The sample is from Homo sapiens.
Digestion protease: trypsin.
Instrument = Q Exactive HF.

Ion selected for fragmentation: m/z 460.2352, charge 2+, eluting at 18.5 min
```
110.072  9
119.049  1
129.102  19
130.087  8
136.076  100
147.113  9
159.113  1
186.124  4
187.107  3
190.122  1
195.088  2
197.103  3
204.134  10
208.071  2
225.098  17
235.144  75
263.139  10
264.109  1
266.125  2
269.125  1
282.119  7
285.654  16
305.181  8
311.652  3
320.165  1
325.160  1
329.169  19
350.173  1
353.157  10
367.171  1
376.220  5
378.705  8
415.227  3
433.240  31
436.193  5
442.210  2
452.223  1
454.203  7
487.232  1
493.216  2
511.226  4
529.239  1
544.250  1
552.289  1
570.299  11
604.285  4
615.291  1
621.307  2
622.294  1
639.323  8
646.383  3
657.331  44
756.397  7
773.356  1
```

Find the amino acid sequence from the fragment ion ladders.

Precursor neutral mass is 918.456 Da (m/z 460.2352, charge state 2+).

The y ions, taken from the C-terminus, build up from water plus a proton (19.018):
y1 147.113: +128.095 = K
y2 204.134: +57.021 = G
y3 305.181: +101.047 = T
y4 376.220: +71.039 = A
y5 433.240: +57.020 = G
y6 570.299: +137.059 = H
y7 657.331: +87.032 = S
y8 756.397: +99.066 = V
Taking the last y ion from MH+ leaves 163.07 = Y

b series from the N-terminal end, starting value H+ (1.007):
b2 263.139: +262.132 = a mass that would fit V + Y
b3 350.173: +87.034 = S
b4 487.232: +137.059 = H
b5 544.250: +57.018 = G
b6 615.291: +71.041 = A
b8 773.356: +158.065 = a mass that would fit A + S, or G + T
The gap from the last b ion to the whole peptide (MH+, less water) is 128.10, which corresponds to K

The match is YVSHGATGK (calculated mass 918.456 Da).

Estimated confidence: 99%
Peak identities: 136.08: imm. Y, 235.14: a2, 657.33: y7, 433.24: y5, 129.10: y1-H2O, 329.17: y7++, 225.10: internal SH, 285.65: y6++, 570.30: y6, 204.13: y2, 263.14: b2, 353.16: internal SHGA, 110.07: imm. H, 147.11: y1, 130.09: y1-NH3, 305.18: y3, 378.71: y8++, 639.32: y7-H2O, 282.12: internal SHG, 756.40: y8, 376.22: y4, 186.12: y2-H2O, 415.23: y5-H2O, 197.10: internal SH-CO, 187.11: y2-NH3, 195.09: internal HG, 266.13: internal HGA, 552.29: y6-H2O, 320.17: y7-H2O++, 773.36: b8, 367.17: internal HGAT, 544.25: b5, 350.17: b3, 487.23: b4, 264.11: internal SHG-H2O, 615.29: b6